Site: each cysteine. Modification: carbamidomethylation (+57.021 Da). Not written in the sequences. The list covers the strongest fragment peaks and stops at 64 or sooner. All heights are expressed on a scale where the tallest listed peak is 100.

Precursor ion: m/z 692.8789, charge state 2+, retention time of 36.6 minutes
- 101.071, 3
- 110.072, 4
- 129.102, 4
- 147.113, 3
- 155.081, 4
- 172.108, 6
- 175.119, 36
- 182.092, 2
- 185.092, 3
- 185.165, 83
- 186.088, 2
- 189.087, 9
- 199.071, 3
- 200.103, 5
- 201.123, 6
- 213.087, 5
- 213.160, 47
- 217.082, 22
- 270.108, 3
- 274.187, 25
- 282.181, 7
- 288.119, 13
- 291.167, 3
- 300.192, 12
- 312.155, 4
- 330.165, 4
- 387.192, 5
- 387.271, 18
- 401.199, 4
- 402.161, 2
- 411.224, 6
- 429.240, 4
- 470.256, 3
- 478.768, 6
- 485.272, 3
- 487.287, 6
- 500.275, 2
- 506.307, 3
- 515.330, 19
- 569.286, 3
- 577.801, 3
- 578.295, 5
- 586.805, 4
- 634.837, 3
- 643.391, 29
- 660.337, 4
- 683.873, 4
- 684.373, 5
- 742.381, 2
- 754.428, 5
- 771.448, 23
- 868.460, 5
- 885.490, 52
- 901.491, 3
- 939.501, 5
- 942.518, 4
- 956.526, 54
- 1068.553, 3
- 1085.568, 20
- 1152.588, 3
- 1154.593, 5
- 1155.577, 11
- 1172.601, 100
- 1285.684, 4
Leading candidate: VLSEANQQQIVR
Match probability: 99%
Other possibilities: none close
Monoisotopic mass: 1383.7470 Da
Error: -2.7 ppm
Cleavages seen: 11 of 11
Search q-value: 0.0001
Measured neutral mass: 1383.743 Da
Order not fixed by the main ion series: none
Ions assigned: 101.07: imm. Q, 175.12: y1, 185.17: a2, 186.09: int. AN, 189.09: int. SE-28, 199.07: int. SE-18, 201.12: int. LS, 213.16: b2, 217.08: int. SE, 270.11: int. SEA-18, 274.19: y2, 282.18: b3-18, 288.12: int. SEA, 300.19: b3, 312.16: int. LSE-18, 330.17: int. LSE, 387.27: y3, 402.16: int. SEAN, 411.22: b4-18, 470.26: y8-17(2+), 478.77: y8(2+), 500.28: b5, 515.33: y4, 577.80: y10-18(2+), 578.30: y10-17(2+), 586.81: y10(2+), 634.84: y11-17(2+), 643.39: y5, 683.87: prec-18(2+), 684.37: prec-17(2+), 771.45: y6, 868.46: y7-17, 885.49: y7, 939.50: y8-17, 956.53: y8, 1068.55: y9-17, 1085.57: y9, 1154.59: y10-18, 1155.58: y10-17, 1172.60: y10, 1285.68: y11

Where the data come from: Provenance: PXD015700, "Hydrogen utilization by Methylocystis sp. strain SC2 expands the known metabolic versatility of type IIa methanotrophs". Derived from Methylocystis hydrogenophila. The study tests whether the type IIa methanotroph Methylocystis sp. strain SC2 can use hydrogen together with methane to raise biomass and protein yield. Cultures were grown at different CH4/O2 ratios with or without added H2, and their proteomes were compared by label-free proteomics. Proteins were proteolysed with trypsin. MS used: Q Exactive.